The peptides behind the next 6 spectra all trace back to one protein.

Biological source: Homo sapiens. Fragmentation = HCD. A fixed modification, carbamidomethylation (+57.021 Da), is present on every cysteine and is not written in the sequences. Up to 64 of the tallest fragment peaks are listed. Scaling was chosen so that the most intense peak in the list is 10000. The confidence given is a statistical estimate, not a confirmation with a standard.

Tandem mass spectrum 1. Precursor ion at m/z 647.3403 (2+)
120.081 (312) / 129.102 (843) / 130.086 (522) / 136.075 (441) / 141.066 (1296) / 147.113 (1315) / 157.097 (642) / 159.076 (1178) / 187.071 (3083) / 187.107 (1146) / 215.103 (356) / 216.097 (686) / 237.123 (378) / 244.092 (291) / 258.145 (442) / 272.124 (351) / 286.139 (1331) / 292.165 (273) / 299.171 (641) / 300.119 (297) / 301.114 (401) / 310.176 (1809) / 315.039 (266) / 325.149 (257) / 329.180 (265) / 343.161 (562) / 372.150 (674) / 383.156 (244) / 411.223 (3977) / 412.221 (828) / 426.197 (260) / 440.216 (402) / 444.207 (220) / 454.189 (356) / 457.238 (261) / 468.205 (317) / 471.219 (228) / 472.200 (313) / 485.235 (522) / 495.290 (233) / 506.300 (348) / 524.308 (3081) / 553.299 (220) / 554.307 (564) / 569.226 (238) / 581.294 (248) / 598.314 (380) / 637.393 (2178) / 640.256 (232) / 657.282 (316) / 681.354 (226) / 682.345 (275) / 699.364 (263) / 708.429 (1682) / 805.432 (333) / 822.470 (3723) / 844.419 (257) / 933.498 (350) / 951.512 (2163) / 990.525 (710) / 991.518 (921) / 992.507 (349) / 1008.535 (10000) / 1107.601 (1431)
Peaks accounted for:
147.113: y1 +K
310.176: y2 +Y
411.223: y3 +T
524.308: y4 +L
637.393: y5 +L
708.429: y6 +A
822.470: y7 +N
951.512: y8 +E
1008.535: y9 +G
1107.601: y10 +V
554.307: y10++
187.071: b2 +AD
286.139: b3 +V
343.161: b4 +G
472.200: b5 +E
657.282: b7 +NA
129.102: y1-H2O
130.086: y1-NH3
292.165: y2-H2O
506.300: y4-H2O
933.498: y8-H2O
990.525: y9-H2O
325.149: b4-H2O
454.189: b5-H2O
640.256: b7-NH3
159.076: a2
258.145: a3
444.207: a5
157.097: internal VG
187.107: internal DV-CO
215.103: internal DV
216.097: internal EN-CO
244.092: internal EN
272.124: internal DVG
299.171: internal NAL
301.114: internal GEN
372.150: internal GENA
136.075: immonium Y
Best hit: ADVGENALLTYK [99%]

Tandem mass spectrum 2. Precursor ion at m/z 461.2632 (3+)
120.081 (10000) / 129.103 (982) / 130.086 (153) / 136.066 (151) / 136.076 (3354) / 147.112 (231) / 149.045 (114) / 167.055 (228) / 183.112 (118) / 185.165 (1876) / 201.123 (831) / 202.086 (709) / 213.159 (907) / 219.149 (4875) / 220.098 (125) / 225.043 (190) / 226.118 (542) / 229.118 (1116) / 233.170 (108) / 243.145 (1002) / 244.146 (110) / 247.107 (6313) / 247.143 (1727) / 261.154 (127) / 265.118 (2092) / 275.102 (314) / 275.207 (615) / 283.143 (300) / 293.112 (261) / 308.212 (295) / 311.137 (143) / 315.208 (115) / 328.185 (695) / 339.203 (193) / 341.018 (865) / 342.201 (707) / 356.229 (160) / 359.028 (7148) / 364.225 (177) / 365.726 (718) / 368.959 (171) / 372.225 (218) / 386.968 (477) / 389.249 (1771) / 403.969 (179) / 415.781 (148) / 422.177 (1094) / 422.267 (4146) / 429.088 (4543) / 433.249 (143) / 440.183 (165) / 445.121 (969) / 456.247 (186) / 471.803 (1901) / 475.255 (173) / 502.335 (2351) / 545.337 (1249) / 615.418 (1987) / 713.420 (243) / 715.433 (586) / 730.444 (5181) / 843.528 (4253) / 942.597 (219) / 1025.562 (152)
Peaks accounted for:
147.112: y1 +K
275.207: y2 +K
389.249: y3 +N
502.335: y4 +I
615.418: y5 +I
308.212: y5++
730.444: y6 +D
365.726: y6++
843.528: y7 +L
422.267: y7++
942.597: y8 +V
471.803: y8++
545.337: y9++ +F
293.112: b2 +EY
440.183: b3 +F
129.103: y1-H2O
130.086: y1-NH3
372.225: y3-NH3
713.420: y6-NH3
275.102: b2-H2O
265.118: a2
185.165: internal VL-CO
201.123: internal LD-CO
213.159: internal VL
219.149: internal FV-CO
229.118: internal LD
243.145: internal NK
247.143: internal FV
283.143: internal YF-CO
311.137: internal YF
328.185: internal VLD
342.201: internal LDI
356.229: internal INK
456.247: internal DIIN
475.255: internal FVLD
120.081: immonium F
136.076: immonium Y
Best hit: EYFVLDIINKK [99%]

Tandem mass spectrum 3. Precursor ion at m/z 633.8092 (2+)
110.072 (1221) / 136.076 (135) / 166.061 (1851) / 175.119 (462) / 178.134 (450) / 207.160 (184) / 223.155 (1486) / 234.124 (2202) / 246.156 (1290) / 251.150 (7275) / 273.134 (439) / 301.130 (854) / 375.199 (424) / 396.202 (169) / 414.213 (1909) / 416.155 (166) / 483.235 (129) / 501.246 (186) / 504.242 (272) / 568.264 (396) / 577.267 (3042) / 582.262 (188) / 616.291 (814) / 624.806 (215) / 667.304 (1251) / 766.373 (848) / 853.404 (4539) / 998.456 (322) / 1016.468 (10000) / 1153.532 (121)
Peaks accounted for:
175.119: y1 +R
246.156: y2 +A
375.199: y3 +E
504.242: y4 +E
667.304: y5 +Y
766.373: y6 +V
853.404: y7 +S
1016.468: y8 +Y
1153.532: y9 +H
577.267: y9++
251.150: b2 +LH
414.213: b3 +Y
501.246: b4 +S
998.456: y8-H2O
568.264: y9-H2O++
396.202: b3-H2O
483.235: b4-H2O
223.155: a2
624.806: parent-H2O++
273.134: internal HY-CO
301.130: internal HY
110.072: immonium H
136.076: immonium Y
Best hit: LHYSVYEEAR [99%]

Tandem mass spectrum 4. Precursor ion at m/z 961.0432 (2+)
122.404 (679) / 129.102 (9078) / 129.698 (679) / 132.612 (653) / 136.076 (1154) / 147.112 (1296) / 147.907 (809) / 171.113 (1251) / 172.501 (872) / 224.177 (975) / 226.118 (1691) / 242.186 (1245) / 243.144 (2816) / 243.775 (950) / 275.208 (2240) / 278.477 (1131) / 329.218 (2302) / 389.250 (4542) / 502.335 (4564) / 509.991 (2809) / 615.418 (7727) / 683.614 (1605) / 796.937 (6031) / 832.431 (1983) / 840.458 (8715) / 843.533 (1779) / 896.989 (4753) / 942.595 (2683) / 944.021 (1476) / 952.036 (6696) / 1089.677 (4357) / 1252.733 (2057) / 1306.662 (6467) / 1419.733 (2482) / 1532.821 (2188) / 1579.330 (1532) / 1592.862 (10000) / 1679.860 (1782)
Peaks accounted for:
147.112: y1 +K
275.208: y2 +K
389.250: y3 +N
502.335: y4 +I
615.418: y5 +I
843.533: y7 +LD
942.595: y8 +V
1089.677: y9 +F
1252.733: y10 +Y
1592.862: y13 +PNE
796.937: y13++
840.458: y14++ +S
896.989: y15++ +L
242.186: b2 +KL
329.218: b3 +S
832.431: b7
1306.662: b11
1419.733: b12 +I
1532.821: b13 +I
129.102: y1-H2O
224.177: b2-H2O
952.036: parent-H2O++
243.144: internal NK
136.076: immonium Y
Best hit: KLSPNEYFVLDIINKK [99%]

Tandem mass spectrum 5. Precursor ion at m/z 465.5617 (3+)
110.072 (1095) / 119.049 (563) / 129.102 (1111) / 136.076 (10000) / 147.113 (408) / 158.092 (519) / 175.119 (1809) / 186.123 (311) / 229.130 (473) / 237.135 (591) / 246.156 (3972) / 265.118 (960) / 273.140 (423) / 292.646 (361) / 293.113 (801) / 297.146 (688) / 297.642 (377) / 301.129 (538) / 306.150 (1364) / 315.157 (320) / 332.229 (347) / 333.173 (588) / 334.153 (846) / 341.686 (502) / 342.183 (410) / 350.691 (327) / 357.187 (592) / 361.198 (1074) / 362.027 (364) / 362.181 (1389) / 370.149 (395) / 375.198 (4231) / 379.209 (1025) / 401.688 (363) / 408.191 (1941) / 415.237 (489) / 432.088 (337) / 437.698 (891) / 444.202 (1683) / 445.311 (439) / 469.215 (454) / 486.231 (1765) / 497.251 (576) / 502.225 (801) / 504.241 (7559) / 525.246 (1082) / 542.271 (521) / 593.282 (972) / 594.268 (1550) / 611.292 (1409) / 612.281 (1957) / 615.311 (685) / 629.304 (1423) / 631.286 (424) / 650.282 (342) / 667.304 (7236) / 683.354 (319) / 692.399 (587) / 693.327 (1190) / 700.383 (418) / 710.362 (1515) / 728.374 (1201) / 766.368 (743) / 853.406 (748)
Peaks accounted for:
175.119: y1 +R
246.156: y2 +A
375.198: y3 +E
504.241: y4 +E
667.304: y5 +Y
334.153: y5++
766.368: y6 +V
853.406: y7 +S
379.209: b3 +QLH
542.271: b4 +Y
629.304: b5 +S
315.157: b5++
728.374: b6 +V
158.092: y1-NH3
229.130: y2-NH3
357.187: y3-H2O
486.231: y4-H2O
650.282: y5-NH3
361.198: b3-H2O
362.181: b3-NH3
525.246: b4-NH3
611.292: b5-H2O
612.281: b5-NH3
306.150: b5-H2O++
710.362: b6-H2O
502.225: b8-NH3++
265.118: internal YE-CO
293.113: internal YE
301.129: internal HY
110.072: immonium H
136.076: immonium Y
Best hit: QLHYSVYEEAR [99%]

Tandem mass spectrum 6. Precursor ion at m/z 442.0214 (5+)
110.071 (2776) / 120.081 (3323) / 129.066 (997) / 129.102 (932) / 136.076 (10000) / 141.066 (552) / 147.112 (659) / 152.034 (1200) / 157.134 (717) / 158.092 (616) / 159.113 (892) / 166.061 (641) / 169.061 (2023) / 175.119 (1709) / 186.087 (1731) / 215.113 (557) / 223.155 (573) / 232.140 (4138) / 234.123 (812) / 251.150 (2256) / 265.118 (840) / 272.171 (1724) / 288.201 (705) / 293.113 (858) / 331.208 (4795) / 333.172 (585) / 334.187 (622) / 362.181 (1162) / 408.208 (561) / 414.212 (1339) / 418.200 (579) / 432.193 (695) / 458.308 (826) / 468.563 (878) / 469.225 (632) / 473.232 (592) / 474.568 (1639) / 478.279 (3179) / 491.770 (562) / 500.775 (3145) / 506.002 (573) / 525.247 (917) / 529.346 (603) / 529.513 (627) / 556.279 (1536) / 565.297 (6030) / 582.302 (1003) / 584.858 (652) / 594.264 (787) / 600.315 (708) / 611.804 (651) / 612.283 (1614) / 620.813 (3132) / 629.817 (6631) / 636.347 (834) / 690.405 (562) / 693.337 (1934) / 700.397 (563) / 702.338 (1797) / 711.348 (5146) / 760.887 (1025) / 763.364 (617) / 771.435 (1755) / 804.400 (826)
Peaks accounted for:
175.119: y1 +R
232.140: y2 +G
331.208: y3 +V
478.279: y4 +F
636.347: y6 +GT
500.775: y9++ +ARH
334.187: y9+++
565.297: y10++ +E
629.817: y11++ +E
711.348: y12++ +Y
474.568: y12+++
760.887: y13++ +V
804.400: y14++ +S
186.087: b2 +GQ
215.113: y2-NH3
491.770: y9-H2O++
620.813: y11-H2O++
702.338: y12-H2O++
169.061: b2-NH3
158.092: a2
223.155: internal LH-CO
251.150: internal LH
265.118: internal YE-CO
293.113: internal YE
414.212: internal LHY
110.071: immonium H
120.081: immonium F
136.076: immonium Y
Best hit: GQLHYSVYEEARHGTFVGR [99%]

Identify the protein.
Protocadherin alpha-10 (PCDHA10, Q9Y5I2).

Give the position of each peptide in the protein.
GQLHYSVYEEARHGTFVGR (28-46), QLHYSVYEEAR (29-39), LHYSVYEEAR (30-39), ADVGENALLTYK (159-170), KLSPNEYFVLDIINKK (170-185), EYFVLDIINKK (175-185).

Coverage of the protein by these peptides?
46 of 948 amino acid residues (5%).